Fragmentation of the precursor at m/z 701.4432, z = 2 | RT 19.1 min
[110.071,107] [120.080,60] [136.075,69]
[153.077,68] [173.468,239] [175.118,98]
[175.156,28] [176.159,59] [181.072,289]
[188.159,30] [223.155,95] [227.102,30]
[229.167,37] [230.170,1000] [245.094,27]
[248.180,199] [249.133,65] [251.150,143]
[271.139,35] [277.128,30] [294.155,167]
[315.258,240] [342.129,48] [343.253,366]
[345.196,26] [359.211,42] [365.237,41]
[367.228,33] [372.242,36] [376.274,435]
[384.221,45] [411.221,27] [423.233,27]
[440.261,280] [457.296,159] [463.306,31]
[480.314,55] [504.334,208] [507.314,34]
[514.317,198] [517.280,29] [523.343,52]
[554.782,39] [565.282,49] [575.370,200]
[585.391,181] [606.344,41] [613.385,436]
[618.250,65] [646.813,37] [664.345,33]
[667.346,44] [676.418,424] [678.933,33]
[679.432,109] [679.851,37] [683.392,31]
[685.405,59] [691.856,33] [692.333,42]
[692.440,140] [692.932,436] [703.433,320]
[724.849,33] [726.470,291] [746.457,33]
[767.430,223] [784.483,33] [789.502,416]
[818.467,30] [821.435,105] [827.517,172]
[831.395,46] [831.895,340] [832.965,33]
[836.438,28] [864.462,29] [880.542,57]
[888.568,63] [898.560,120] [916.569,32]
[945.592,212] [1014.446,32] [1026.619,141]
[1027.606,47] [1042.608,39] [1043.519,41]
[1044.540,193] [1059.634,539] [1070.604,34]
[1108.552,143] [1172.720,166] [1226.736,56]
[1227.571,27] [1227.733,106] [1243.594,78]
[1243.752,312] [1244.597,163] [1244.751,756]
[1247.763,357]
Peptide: [TMT6plex]-INGVITAQK[TMT6plex] (firm, 99%)
Formula: C57[13C]8H114N14[15N]2O17 | Mass error: -2.7 ppm | Share of listed intensity explained: 48% | Bonds covered: 8 of 8 | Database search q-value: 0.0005 | Species: Chaetomium thermophilum | Precursor neutral mass: 1400.872 Da | Residues whose order the peaks leave open: none
Peaks accounted for: 230.170 [intact tag] | 1059.634 [y8] | 613.385 [b4] | 692.932 [p-NH3++] | 376.274 [y1] | 676.418 [y4] | 789.502 [y5] | 343.253 [b1] | 726.470 [b5] | 315.258 [a1] | 945.592 [y7] | 504.334 [y2] | 575.370 [y3] | 514.317 [b3] | 585.391 [a4] | 827.517 [b6] | 457.296 [b2] | 1026.619 [b8] | 692.440 [p-H2O++] | 898.560 [b7] | 888.568 [y6] | 880.542 [b7-H2O] | 384.221 [internal NGVI] | 1042.608 [y8-NH3] | 271.139 [internal NGV]
Likely also present: [TMT6plex]-EGTFAC[Carbamidomethyl]MK[TMT6plex] (2+, m/z 701.37): 507.314 [y2] | 517.280 [b3] | 664.345 [b4] | 667.346 [y3] | 1043.519 [y7]

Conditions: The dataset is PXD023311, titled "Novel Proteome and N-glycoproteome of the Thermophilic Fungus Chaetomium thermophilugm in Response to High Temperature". The biological material was derived from Thermochaetoides thermophila. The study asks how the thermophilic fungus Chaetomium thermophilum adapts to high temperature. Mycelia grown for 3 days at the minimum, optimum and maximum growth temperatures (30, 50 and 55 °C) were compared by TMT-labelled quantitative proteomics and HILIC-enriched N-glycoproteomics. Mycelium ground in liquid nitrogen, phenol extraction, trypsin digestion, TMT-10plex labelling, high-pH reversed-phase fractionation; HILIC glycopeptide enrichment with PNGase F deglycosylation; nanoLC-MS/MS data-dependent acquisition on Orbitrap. Digestion was done with trypsin. The spectra come from Q Exactive Plus, and fragmentation was by HCD.